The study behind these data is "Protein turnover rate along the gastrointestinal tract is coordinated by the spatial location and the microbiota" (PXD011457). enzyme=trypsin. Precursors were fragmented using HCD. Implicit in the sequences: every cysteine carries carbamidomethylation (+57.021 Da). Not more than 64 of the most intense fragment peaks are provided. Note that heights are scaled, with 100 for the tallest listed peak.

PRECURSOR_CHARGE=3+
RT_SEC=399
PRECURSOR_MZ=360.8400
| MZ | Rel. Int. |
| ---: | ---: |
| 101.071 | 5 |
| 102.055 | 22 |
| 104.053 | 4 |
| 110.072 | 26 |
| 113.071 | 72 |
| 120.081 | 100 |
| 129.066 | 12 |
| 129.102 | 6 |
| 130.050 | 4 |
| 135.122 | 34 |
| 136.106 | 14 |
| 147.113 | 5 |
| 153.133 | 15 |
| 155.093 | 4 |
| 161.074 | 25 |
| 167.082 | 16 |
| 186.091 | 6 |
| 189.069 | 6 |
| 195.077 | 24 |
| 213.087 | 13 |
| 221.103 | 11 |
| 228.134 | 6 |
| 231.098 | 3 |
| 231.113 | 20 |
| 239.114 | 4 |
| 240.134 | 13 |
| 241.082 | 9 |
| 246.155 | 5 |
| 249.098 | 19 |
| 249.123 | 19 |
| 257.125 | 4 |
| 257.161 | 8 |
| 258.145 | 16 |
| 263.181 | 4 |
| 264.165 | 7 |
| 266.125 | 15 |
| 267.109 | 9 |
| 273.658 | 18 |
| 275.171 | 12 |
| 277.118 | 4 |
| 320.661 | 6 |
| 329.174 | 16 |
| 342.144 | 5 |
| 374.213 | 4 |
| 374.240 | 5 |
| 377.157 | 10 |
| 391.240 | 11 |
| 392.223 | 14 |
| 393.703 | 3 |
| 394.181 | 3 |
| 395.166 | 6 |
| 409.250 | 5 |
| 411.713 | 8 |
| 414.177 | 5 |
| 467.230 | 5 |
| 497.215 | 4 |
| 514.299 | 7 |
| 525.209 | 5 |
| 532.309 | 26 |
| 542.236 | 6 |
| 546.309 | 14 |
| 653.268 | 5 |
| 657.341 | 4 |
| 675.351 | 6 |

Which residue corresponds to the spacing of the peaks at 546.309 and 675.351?
Gap 129.042: glutamate (E), residue mass 129.043.

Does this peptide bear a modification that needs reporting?
Yes, it has a heavy SILAC label on K8.

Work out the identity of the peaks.
153.133 y1 +K(+6) | 409.250 y3 +QQ | 546.309 y4 +H | 273.658 y4²⁺ | 675.351 y5 +E | 411.713 y6²⁺ +F | 135.122 y1-H2O | 136.106 y1-NH3 | 263.181 y2-H2O | 264.165 y2-NH3 | 391.240 y3-H2O | 392.223 y3-NH3 | 657.341 y5-H2O | 329.174 y5-H2O²⁺ | 467.230 y7-H2O²⁺ | 241.082 b2-H2O | 102.055 a1 | 231.098 a2 | 377.157 internal-EHQ-H2O | 394.181 internal-HQQ | 395.166 internal-EHQ | 414.177 internal-FEH | 542.236 internal-FEHQ | 101.071 imm. Q | 110.072 imm. H | 120.081 imm. F

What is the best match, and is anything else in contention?
EEFEHQQK(+6)
Certainty: high

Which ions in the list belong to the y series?
y1, y3, y4, y5 and y6.

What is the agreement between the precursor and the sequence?
Calculation gives m/z 360.8399, hence an error of +0.2 ppm.

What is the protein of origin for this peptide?
Heat shock cognate 71 kDa protein (Hspa8, P63017), residues 590 to 597.

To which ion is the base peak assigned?
m/z 120.081 is imm. F: the immonium ion of phenylalanine.